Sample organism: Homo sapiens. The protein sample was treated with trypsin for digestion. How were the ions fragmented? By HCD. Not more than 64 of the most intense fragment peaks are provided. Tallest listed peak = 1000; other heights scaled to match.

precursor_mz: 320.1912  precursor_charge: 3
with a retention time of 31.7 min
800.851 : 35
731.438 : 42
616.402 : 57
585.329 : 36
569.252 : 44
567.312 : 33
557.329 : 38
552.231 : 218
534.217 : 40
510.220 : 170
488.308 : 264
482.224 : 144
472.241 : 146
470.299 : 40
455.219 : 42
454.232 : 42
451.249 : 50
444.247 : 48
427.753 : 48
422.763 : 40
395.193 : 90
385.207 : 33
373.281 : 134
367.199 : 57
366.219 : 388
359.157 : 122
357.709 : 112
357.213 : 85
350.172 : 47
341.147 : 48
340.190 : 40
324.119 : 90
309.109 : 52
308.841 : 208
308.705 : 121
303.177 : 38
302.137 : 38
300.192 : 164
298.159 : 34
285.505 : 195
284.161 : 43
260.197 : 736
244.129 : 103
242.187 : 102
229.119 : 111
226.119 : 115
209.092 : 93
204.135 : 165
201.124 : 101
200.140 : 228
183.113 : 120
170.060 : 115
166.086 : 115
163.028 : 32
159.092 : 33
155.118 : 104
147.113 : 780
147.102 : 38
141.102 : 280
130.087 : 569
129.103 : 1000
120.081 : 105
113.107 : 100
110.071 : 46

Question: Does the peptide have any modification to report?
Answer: None to report.

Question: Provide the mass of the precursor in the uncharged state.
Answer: With 1.00728 as the proton mass, (m/z − 1.00728) × 3 = 957.552 Da.

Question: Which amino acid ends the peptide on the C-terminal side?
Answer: Lysine, written K.

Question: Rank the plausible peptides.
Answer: NLDKDILK
Match confidence: near certain, 99%

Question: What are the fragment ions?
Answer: y1-H2O = 129.103 | y1-NH3 = 130.087 | y1 = 147.113 | a2 = 200.140 | internal LD-CO = 201.124 | internal LD = 229.119 | y2-H2O = 242.187 | internal DK = 244.129 | y2 = 260.197 | y5-NH3++ = 300.192 | y5++ = 308.705 | y6-H2O++ = 357.213 | y6-NH3++ = 357.709 | internal DKD = 359.157 | y6++ = 366.219 | y3 = 373.281 | y7++ = 422.763 | b4-NH3 = 454.232 | y4-H2O = 470.299 | internal LDKD = 472.241 | y4 = 488.308 | b5-NH3 = 569.252 | y5 = 616.402 | y6 = 731.438

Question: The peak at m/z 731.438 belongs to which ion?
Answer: m/z 731.438 is assigned as y6, that is, the last 6 residues (DKDILK), charge 1+.